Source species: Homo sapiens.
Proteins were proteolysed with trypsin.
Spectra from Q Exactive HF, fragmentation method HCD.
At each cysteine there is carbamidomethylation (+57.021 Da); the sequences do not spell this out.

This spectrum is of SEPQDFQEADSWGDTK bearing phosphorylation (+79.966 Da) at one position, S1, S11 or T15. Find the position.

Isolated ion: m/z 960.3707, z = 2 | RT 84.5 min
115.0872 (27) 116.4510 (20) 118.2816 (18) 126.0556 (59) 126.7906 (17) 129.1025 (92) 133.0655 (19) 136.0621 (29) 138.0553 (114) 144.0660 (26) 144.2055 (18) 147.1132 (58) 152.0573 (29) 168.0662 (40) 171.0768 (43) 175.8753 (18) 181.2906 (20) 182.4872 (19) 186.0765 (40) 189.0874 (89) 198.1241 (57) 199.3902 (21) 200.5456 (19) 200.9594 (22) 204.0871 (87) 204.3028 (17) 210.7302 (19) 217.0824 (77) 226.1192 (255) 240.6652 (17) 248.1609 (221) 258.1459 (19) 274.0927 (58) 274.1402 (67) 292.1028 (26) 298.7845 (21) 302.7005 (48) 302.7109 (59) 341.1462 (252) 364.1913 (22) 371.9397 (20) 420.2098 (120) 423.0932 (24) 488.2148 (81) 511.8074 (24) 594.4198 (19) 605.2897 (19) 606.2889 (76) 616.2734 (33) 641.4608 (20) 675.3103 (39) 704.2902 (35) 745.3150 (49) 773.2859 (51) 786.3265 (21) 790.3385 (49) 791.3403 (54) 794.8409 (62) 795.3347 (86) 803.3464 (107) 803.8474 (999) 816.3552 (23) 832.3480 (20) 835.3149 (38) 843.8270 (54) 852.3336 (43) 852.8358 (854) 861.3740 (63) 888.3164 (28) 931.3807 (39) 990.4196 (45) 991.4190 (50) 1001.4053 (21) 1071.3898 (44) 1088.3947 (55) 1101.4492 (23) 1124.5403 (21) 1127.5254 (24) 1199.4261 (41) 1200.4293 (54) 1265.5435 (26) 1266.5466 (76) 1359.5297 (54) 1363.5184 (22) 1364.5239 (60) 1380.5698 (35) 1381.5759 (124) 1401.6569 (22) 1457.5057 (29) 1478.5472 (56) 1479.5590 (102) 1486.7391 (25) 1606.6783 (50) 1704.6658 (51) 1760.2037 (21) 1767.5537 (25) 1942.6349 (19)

y2 at 248.1609, y4 at 420.2098 and y5 at 606.2889 will fit S11 but will not fit T15. There is a fit between b2 at 217.0824, y9 at 1088.3947 and y12 at 1478.5472 and S11, and none between b2 at 217.0824, y9 at 1088.3947 and y12 at 1478.5472 and S1. The site is S11: SEPQDFQEADS(+79.97)WGDTK.

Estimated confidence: 99%
Annotated peaks:
129.1025  y1-H2O
147.1132  y1
189.0874  a2
217.0824  b2
248.1609  y2
341.1462  internal-PQD
420.2098  y4
488.2148  internal-PQDF
606.2889  y5
616.2734  internal-PQDFQ
675.3103  y6-H3PO4
704.2902  b6
745.3150  internal-PQDFQE
773.2859  y6
790.3385  y7-H3PO4
803.3464  y14-H3PO4++
832.3480  b7
843.8270  y14-NH3++
852.3336  y14++
861.3740  y8-H3PO4
888.3164  y7
990.4196  y9-H3PO4
991.4190  y9-H3PO4 13C
1088.3947  y9
1199.4261  y10-NH3
1200.4293  y10-NH3 13C
1265.5435  y11-H3PO4
1363.5184  y11
1380.5698  y12-H3PO4
1478.5472  y12